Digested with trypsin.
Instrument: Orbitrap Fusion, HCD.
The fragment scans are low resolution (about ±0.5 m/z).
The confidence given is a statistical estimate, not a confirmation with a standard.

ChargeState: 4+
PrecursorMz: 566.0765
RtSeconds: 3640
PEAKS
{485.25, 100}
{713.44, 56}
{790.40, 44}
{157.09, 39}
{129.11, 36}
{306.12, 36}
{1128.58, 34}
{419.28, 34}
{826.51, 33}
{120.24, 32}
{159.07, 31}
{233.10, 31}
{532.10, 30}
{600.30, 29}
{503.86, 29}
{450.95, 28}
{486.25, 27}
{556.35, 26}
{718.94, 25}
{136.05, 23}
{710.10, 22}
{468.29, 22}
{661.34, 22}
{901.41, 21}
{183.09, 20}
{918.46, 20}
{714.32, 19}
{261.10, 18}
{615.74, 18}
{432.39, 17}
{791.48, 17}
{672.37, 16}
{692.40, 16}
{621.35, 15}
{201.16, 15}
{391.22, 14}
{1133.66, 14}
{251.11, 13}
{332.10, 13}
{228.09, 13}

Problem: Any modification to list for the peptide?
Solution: No reportable modification.

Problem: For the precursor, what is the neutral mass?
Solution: Neutral mass: 2260.277 Da; formula: (m/z − 1.00728) × 4.

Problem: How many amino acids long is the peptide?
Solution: 21 residues long.

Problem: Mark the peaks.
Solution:
129.11: y(1)-H2O
159.07: b(2)
332.10: y(3)
419.28: y(4)
468.29: b(9)^2
615.74: b(12)^2
661.34: y(6)
672.37: b(13)^2
692.40: b(7)
790.40: y(7)
791.48: y(7) isotope
901.41: y(8)-NH3
918.46: y(8)
1128.58: y(10)
1133.66: b(11)

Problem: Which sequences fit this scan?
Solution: ASLAHLVKDVVPLQEELSGKK
Confidence in the match: confident, 99%

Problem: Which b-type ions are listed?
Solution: b2, b7, b9, b11, b12 and b13.

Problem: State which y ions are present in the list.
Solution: y3, y4, y6, y7, y8 and y10.

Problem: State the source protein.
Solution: FYVE and coiled-coil domain-containing protein 1 (Fyco1, Q8VDC1), residues 434 to 454.

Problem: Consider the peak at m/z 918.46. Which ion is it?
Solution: Peak at m/z 918.46, assigned y(8): the last 8 residues (QEELSGKK), charge 1+.